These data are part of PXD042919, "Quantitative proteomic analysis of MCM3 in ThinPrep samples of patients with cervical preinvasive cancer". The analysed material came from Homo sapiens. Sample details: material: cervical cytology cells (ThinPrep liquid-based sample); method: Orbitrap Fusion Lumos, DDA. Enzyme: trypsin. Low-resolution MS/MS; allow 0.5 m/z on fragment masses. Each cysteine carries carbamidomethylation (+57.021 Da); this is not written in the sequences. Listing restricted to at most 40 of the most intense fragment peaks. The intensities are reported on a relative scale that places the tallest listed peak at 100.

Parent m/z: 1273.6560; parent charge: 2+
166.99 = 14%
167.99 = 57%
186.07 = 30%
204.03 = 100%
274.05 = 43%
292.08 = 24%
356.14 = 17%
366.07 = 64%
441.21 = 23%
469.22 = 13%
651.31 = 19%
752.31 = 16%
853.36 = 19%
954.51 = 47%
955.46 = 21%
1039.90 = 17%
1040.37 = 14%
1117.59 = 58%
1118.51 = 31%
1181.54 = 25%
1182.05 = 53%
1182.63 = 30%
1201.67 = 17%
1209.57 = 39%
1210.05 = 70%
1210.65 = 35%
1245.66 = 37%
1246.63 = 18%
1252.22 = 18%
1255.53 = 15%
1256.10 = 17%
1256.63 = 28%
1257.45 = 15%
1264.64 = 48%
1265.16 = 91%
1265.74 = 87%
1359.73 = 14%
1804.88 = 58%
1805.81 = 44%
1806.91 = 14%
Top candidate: AIGGGLSSVGGGSSTIKYTTTSSSSRK
Probability correct: 90%
Molecular formula: C105H180N32O41
Theoretical neutral mass: 2545.2984 Da
Error: -0.4 ppm
Bond coverage: 10 of 26
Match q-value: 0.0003
Precursor neutral mass: 2545.297 Da
Residues whose order the peaks leave open: A1-I2, S7-V9, G10-I16, S22-K27
Interpreted peaks: y6 651.31, y7 752.31, y8 853.36, y9 954.51, y10 1117.59, y11 1245.66, y18 1804.88, y21^2 1039.90, y25^2 1182.05, b5 356.14, b6 469.22, b2-18 166.99, a6 441.21, precursor-18^2 1264.64, y9 isotope 955.46, y10 isotope 1118.51, y11 isotope 1246.63, y18 isotope 1805.81